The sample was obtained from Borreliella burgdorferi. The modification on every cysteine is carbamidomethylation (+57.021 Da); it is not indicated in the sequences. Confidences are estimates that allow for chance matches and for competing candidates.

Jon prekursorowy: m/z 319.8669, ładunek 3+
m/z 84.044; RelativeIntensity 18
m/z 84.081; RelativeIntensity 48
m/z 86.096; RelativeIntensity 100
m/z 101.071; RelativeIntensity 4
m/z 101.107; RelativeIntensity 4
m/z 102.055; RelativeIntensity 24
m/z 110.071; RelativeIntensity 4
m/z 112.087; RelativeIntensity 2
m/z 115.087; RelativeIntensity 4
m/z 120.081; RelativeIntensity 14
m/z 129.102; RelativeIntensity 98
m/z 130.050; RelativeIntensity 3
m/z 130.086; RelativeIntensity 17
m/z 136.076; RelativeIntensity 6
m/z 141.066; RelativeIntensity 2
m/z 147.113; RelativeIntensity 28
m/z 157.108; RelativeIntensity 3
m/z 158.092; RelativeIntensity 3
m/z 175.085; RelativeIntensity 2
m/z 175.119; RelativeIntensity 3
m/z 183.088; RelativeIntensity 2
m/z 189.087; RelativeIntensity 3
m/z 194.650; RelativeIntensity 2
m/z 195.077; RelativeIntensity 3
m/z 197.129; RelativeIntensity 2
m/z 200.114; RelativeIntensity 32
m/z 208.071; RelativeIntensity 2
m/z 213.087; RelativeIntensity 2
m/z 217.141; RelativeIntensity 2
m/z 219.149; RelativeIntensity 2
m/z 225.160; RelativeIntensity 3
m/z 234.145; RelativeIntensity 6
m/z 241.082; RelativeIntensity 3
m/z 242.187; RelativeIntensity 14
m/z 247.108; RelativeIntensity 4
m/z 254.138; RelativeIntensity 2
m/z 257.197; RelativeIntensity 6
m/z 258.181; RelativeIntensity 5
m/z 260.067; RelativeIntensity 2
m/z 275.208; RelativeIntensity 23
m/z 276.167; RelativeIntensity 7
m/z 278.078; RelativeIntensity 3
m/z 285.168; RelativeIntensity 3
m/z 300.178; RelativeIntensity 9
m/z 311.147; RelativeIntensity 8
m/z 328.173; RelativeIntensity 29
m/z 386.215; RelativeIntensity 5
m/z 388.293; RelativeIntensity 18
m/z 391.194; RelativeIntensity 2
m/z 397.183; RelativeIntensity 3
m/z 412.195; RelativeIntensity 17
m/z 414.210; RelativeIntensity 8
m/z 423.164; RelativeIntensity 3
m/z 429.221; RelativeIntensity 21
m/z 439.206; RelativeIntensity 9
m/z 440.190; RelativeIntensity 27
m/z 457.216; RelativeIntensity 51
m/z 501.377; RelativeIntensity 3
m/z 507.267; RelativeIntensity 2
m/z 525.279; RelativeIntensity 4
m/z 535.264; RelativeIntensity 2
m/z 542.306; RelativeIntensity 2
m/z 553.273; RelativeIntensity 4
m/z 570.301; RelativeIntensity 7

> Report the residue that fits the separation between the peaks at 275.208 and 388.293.
A residue mass of 113.084, that of leucine or isoleucine (L/I), matches the observed gap of 113.085.

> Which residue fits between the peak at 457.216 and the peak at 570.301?
That is a gap of 113.085, so it matches leucine or isoleucine (L/I) (residue mass 113.084).

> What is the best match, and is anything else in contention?
* (ac)-E(pyro)RFILKK (98%)

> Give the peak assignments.
84.081 -> K-NH3 immonium | 86.096 -> L/I immonium | 101.107 -> K immonium | 112.087 -> R-NH3 immonium | 120.081 -> F immonium | 129.102 -> y1-H2O | 130.086 -> y1-NH3 | 147.113 -> y1 | 194.650 -> y3²⁺ | 242.187 -> LK internal | 257.197 -> y2-H2O | 258.181 -> y2-NH3 | 275.208 -> y2 | 388.293 -> y3 | 429.221 -> a3 | 439.206 -> b3-H2O | 440.190 -> b3-NH3 | 457.216 -> b3 | 501.377 -> y4 | 542.306 -> a4 | 553.273 -> b4-NH3 | 570.301 -> b4

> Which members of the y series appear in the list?
y1, y2, y3 and y4.

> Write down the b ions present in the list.
b3 and b4.

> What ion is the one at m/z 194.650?
The peak at m/z 194.650 comes from y3²⁺, that is, the last 3 residues (LKK), charge 2+.